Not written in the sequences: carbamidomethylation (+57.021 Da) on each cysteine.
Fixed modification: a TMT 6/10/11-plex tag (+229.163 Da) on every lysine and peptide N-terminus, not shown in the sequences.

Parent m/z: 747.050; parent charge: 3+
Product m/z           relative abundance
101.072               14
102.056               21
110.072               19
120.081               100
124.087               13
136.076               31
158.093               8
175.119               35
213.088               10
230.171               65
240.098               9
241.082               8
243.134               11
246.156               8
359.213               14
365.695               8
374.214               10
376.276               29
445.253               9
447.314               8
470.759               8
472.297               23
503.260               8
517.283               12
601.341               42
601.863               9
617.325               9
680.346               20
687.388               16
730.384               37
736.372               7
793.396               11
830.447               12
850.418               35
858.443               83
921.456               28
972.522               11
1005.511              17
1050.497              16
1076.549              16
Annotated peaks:
  101.07 imm. Q
  102.06 imm. E
  120.08 imm. F
  136.08 imm. Y
  158.09 y1-NH3
  175.12 y1
  230.17 cleaved tag
  243.13 internal LE
  246.16 y2
  359.21 b1
  374.21 y4
  445.25 y5
  472.30 b2
  601.34 b3
  730.38 b4
  736.37 y7
  793.40 y8
  830.45 a5
  850.42 y9
  858.44 b5
  921.46 y10
  1005.51 b6
  1050.50 y11
  1076.55 b7
Suggested sequence: ELEEQFALEAGGYQAGAAR
Est. probability: 0.99
PTMs: only the fixed ones; Theoretical neutral mass: 2238.1120 Da; Intensity explained: 77%; Backbone bonds with an ion: 16 of 18; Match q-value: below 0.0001; Precursor neutral mass: 2238.128 Da; Order not fixed by the main ion series: Y13-Q14, G16-A17

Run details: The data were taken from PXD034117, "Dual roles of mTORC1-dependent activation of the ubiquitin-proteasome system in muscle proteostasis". Source organism: Mus musculus. Recorded for this sample: material: skeletal muscle. The protease here was trypsin. Instrument for these spectra: Q Exactive HF.